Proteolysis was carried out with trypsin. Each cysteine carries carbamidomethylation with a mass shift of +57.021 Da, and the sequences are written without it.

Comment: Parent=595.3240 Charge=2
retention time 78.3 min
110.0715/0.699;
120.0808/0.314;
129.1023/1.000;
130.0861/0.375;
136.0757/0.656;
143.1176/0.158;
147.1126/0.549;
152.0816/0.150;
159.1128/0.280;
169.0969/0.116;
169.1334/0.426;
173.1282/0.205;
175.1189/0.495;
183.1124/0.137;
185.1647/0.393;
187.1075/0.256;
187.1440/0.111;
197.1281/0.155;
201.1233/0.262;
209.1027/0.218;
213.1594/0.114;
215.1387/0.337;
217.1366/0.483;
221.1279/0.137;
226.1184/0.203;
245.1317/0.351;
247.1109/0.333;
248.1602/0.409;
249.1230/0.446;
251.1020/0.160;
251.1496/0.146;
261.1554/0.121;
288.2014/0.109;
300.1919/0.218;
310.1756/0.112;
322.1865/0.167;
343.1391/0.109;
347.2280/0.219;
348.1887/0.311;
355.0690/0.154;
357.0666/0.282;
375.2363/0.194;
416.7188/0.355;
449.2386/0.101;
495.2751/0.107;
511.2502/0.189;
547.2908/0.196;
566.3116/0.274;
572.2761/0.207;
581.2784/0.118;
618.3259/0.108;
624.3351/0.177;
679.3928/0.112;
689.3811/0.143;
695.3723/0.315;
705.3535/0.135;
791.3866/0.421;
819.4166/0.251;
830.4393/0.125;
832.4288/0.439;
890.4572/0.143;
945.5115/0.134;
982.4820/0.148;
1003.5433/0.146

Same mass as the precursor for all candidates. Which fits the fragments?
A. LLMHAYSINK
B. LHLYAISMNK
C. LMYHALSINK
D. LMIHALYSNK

LMIHALYSNK, labeled D.

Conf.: 99%
Explained peaks: 129.1023 is y1-18, 110.0715 is imm H, 136.0757 is imm Y, 147.1126 is y1, 217.1366 is a2, 832.4288 is y7, 130.0861 is y1-17, 416.7188 is y7(2+), 245.1317 is b2, 695.3723 is y6, 348.1887 is y3, 566.3116 is b5, 511.2502 is y4, 624.3351 is y5, 322.1865 is IHA internal, 945.5115 is y8, 261.1554 is y2, 679.3928 is b6, 495.2751 is b4